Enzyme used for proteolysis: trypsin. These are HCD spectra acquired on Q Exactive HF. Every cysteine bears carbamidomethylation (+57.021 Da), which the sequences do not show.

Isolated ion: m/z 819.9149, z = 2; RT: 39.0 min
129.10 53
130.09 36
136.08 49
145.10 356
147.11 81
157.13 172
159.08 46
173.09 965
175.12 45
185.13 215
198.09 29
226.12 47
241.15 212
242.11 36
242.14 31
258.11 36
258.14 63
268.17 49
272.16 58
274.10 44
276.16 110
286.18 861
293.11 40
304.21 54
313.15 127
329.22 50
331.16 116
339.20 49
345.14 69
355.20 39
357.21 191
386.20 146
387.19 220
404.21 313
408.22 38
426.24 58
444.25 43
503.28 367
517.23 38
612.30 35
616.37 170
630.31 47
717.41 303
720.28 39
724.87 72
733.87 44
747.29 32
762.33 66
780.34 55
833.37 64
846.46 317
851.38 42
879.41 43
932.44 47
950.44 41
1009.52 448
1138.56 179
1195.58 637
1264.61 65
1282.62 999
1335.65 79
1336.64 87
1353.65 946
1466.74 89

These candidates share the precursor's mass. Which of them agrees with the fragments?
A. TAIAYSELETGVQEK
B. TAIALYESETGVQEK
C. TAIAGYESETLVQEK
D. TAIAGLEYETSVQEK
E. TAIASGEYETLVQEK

(E)

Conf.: 0.99
Peak assignments: 129.10 -> y1-H2O+, 130.09 -> y1-NH3+, 136.08 -> imm Y, 145.10 -> a2+, 147.11 -> y1+, 157.13 -> internal AI-CO, 159.08 -> internal AS, 173.09 -> b2+, 185.13 -> internal AI, 258.11 -> internal QE, 258.14 -> y2-H2O+, 268.17 -> b3-H2O+, 272.16 -> internal IAS, 274.10 -> internal SGE, 276.16 -> y2+, 286.18 -> b3+, 293.11 -> internal EY, 329.22 -> a4+, 339.20 -> b4-H2O+, 345.14 -> internal ASGE, 357.21 -> b4+, 386.20 -> y3-H2O+, 387.19 -> y3-NH3+, 404.21 -> y3+, 426.24 -> b5-H2O+, 444.25 -> b5+, 503.28 -> y4+, 612.30 -> b7-H2O+, 616.37 -> y5+, 630.31 -> b7+, 717.41 -> y6+, 724.87 -> y13-H2O++, 733.87 -> y13++, 846.46 -> y7+, 1009.52 -> y8+, 1138.56 -> y9+, 1195.58 -> y10+, 1264.61 -> y11-H2O+, 1282.62 -> y11+, 1335.65 -> y12-H2O+, 1336.64 -> y12-NH3+, 1353.65 -> y12+, 1466.74 -> y13+